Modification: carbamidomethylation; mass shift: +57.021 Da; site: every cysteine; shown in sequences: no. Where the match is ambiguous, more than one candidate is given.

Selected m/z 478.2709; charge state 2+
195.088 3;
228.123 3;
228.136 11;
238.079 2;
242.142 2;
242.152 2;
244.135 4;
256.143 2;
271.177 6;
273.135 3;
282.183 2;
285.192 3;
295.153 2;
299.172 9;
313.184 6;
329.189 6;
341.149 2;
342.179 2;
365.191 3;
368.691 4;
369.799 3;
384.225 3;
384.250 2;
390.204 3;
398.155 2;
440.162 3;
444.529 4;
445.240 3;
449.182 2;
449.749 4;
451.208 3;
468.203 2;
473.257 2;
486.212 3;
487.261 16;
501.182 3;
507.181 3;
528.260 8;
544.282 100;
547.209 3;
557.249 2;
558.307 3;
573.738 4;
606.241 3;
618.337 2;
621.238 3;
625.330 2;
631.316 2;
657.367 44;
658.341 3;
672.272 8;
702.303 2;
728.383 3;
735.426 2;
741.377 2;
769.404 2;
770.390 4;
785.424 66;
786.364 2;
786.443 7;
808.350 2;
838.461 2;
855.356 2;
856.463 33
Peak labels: y3 +TNR = 390.204; y4 +P = 487.261; y5 +G = 544.282; y6 +L = 657.367; y6²⁺ = 329.189; y8 +GA = 785.424; y9 +A = 856.463; b3 +VAG = 228.136; b4 +A = 299.172; y9-H2O = 838.461; a4 = 271.177; internal-AGAL = 313.184
Putative peptide: VAGALGPTNR (prob. 0.99)
Molecular formula: C40H70N14O13 | Error: +2.7 ppm | Cleavages seen: 7 of 9 | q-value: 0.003 | Measured neutral mass: 954.527 Da | Specificity: one end was not made by the enzyme | Residues whose order the peaks leave open: T8-R10

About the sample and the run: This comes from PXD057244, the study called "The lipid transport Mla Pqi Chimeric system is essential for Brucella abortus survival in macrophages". Origin (species): Brucella abortus. The protease used was trypsin. The measurements were made on timsTOF Pro.